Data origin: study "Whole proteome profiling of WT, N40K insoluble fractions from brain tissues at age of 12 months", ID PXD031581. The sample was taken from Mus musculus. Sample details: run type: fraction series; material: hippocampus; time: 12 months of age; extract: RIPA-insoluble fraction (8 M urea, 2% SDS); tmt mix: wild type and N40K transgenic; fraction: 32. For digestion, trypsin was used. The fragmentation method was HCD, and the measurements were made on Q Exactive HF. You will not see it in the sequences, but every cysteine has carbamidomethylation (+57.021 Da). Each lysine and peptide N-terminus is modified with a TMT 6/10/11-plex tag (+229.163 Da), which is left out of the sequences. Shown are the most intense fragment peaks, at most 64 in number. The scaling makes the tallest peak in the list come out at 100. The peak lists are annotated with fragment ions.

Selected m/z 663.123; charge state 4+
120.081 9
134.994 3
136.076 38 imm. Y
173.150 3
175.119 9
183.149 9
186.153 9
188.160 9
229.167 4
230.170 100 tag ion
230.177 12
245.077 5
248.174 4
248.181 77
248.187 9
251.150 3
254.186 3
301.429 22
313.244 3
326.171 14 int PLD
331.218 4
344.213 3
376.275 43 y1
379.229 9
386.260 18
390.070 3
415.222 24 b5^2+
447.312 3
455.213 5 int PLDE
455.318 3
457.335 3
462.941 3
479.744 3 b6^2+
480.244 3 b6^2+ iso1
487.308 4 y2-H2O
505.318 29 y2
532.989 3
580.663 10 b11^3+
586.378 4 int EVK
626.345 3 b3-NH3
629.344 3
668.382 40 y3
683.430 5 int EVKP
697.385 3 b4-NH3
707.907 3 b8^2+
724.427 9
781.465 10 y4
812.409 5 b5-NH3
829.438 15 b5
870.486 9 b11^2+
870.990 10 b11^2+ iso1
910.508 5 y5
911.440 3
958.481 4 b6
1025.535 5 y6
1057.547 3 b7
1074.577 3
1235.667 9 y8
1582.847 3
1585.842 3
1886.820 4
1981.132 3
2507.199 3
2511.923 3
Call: QREADEVKPLDELYEK, 0.99
Mods: only the fixed ones
Formula: C109[13C]12H196N25[15N]3O37
Monoisotopic mass: 2648.4630 Da
Intensity explained: 59%
Cleavages seen: 10 of 15
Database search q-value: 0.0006
From protein: Sodium channel protein type 8 subunit alpha (Scn8a, Q9WTU3)
Organism: Mus musculus
Observed mass: 2648.463 Da
Order not shown by the fragments: Q1-D5, P9-L10